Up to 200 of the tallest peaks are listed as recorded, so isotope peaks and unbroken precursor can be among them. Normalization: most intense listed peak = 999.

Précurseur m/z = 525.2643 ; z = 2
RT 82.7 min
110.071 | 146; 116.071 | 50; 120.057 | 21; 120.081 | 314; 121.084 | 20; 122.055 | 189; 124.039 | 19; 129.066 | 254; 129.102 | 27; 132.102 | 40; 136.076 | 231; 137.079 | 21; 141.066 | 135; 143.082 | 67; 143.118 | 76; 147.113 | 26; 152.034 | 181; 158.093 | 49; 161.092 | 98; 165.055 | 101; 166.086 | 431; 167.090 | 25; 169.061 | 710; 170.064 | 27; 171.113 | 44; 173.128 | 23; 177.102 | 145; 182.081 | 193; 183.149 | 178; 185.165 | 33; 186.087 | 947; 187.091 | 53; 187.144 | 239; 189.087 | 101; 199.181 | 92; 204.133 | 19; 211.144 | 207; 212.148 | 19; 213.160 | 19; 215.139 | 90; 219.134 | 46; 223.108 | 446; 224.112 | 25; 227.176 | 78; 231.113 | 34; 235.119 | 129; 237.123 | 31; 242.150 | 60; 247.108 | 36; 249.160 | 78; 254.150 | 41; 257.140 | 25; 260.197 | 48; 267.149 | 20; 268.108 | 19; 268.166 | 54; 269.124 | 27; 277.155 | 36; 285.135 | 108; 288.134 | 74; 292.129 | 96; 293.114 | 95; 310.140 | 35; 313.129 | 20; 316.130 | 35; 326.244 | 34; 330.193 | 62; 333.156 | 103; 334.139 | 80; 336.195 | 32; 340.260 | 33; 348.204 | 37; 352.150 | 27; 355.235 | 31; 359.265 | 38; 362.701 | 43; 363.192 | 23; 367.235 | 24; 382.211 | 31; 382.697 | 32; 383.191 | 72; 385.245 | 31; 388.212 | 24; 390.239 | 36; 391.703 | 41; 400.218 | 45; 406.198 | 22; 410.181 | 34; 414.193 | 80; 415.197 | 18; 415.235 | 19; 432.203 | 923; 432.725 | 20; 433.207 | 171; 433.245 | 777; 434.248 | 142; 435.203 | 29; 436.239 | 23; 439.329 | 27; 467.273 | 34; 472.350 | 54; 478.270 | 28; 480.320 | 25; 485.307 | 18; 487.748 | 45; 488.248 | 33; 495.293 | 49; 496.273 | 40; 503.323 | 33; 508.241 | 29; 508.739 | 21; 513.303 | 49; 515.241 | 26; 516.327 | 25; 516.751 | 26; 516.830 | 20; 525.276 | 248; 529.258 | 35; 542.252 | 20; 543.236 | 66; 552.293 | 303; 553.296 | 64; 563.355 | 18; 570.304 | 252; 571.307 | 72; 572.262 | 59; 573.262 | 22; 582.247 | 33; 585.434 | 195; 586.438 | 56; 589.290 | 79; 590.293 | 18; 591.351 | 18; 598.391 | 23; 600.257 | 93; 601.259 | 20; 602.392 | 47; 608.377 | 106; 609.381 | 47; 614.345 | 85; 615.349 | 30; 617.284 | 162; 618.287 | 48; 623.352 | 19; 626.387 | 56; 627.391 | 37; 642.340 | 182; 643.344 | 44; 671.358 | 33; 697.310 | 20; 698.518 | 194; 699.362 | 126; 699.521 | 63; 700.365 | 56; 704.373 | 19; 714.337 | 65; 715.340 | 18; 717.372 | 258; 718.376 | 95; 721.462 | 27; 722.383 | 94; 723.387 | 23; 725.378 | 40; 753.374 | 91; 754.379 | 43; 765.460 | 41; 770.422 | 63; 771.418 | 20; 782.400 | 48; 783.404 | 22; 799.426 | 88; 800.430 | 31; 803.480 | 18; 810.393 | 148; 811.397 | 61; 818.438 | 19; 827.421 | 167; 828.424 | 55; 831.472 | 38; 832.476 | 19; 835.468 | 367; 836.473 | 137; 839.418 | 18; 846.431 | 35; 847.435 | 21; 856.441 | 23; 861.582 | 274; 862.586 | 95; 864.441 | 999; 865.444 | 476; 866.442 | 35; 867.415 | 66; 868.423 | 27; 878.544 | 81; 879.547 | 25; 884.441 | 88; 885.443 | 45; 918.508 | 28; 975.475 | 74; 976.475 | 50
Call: GQFFHPIGF - 99%
Molecular formula: C53H68N12O11; Matched intensity: 53%
Peak assignments: {"864.44": "y7", "186.09": "b2", "432.20": "int(FFH)", "433.25": "y4", "169.06": "b2-NH3", "865.44": "y7+i", "223.11": "y2", "166.09": "y1", "120.08": "immonium F", "717.37": "y6", "570.30": "y5", "211.14": "int(PI)", "183.15": "int(PI-CO)", "433.21": "int(FFH)+i", "827.42": "b7", "617.28": "b5", "810.39": "b7-NH3", "110.07": "immonium H", "434.25": "y4+i", "235.12": "int(HP)", "285.14": "int(FH)", "333.16": "b3", "718.38": "y6+i", "600.26": "b5-NH3", "799.43": "a7", "884.44": "b8", "589.29": "a5", "143.12": "int(IG-CO)", "975.48": "y8-NH3", "571.31": "y5+i", "867.42": "b8-NH3", "714.34": "b6", "811.40": "b7-NH3+i", "828.42": "b7+i", "268.17": "int(PIG)", "187.09": "b2+i", "976.48": "y8-NH3+i", "158.09": "a2", "618.29": "b5+i", "885.44": "b8+i", "171.11": "int(IG)", "348.20": "int(HPI)", "316.13": "b3-NH3", "529.26": "int(FFHP)", "866.44": "y7+2i", "336.20": "y3", "800.43": "a7+i", "868.42": "b8-NH3+i", "170.06": "b2-NH3+i", "516.75": "prec-NH3(2+)", "224.11": "y2+i", "167.09": "y1+i", "257.14": "int(FH-CO)", "856.44": "a8", "601.26": "b5-NH3+i", "697.31": "b6-NH3", "121.08": "immonium F+i", "432.73": "y7(2+)", "415.24": "y4-H2O", "212.15": "int(PI)+i", "715.34": "b6+i", "590.29": "a5+i"}

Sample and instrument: The sample was obtained from Homo sapiens. Conditions of this sample: extract: HLA-I bound peptides (immunoprecipitation). Protease: none. Spectra were recorded on Orbitrap Fusion Lumos using HCD fragmentation.